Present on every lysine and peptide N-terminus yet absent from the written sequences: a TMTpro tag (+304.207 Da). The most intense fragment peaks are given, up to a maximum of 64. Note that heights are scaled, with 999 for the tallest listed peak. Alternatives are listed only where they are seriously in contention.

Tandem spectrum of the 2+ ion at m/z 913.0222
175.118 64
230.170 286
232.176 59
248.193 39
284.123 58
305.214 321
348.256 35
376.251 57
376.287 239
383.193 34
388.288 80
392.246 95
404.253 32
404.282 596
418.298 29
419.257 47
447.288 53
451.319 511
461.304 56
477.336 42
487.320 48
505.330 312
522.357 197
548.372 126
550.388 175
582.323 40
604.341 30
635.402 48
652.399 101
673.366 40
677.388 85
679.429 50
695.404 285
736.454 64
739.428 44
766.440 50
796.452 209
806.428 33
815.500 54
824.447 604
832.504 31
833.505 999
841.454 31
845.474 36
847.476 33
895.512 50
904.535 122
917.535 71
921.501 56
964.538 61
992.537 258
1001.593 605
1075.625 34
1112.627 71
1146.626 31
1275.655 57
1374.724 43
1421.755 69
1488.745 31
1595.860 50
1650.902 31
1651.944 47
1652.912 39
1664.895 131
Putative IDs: {"VTW(kyn)EPAPGEVK": 0.90}
Mods: oxidation to kynurenine on W3 | Molecular formula: C71[13C]14H135N15[15N]4O24 | Calculated mass: 1824.0278 Da | Protein: Collagen alpha-1(XII) chain (Col12a1, Q60847) | Protein positions: 1105-1115 | Species: Mus musculus | Observed mass: 1824.030 Da | Order not fixed by the main ion series: none
Explained peaks: y5 833.505 | y7 1001.593 | b4 824.447 | b1 404.282 | y1 451.319 | cleaved tag 305.214 | b2 505.330 | b3 695.404 | b6 992.537 | a1 376.287 | a4 796.452 | y2 550.388 | y6 904.535 | b3-H2O 677.388 | y8-H2O 1112.627 | y10 1421.755 | y4 736.454 | a6 964.538 | int(PGE) 284.123 | b9 1275.655 | b5 921.501 | y5-H2O 815.500 | y3 679.429 | b2-H2O 487.320 | b10 1374.724 | a2 477.336 | int(PGEV) 383.193 | b4-H2O 806.428

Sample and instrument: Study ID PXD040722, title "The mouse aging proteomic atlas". Source species: Mus musculus. Conditions of this sample: strain: C57BL/6J; genotype: wild type; mixed in run: ages 6, 15, 24 and 30 months. Enzyme: trypsin. The mass spectrometer used for acquisition was Orbitrap Fusion Lumos.